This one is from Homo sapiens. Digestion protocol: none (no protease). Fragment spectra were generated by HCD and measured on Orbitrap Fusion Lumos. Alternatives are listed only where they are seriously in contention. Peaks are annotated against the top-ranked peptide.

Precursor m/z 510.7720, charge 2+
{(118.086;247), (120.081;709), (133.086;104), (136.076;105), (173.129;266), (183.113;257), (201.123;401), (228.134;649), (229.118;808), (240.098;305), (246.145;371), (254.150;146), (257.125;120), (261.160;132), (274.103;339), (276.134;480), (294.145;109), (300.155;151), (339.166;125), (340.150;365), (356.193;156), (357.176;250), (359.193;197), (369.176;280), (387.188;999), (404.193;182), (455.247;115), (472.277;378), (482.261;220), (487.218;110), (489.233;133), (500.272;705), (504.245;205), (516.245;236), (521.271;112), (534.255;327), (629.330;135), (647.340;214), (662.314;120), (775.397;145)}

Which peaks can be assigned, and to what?
mz,ion
118.086,y1 +V
246.145,y2 +Q
521.271,y4 +FQ
201.123,b2 +LS
387.188,b4 +AD
500.272,b5 +I
647.340,b6 +F
775.397,b7 +Q
228.134,y2-H2O
229.118,y2-NH3
356.193,y3-H2O
357.176,y3-NH3
504.245,y4-NH3
183.113,b2-H2O
254.150,b3-H2O
369.176,b4-H2O
482.261,b5-H2O
629.330,b6-H2O
173.129,a2
359.193,a4
472.277,a5
257.125,QQ internal
261.160,IF internal
274.103,SAD internal
276.134,FQ internal
300.155,ADI internal
404.193,FQQ internal
120.081,imm. F

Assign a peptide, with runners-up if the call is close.
LSADIFQQV (confidence 0.99)

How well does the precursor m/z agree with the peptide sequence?
We calculate m/z 510.7717, so the error is +0.7 ppm.

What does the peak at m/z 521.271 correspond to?
The peak at m/z 521.271 is assigned to y4, which represents the last 4 residues (FQQV), charge 1+.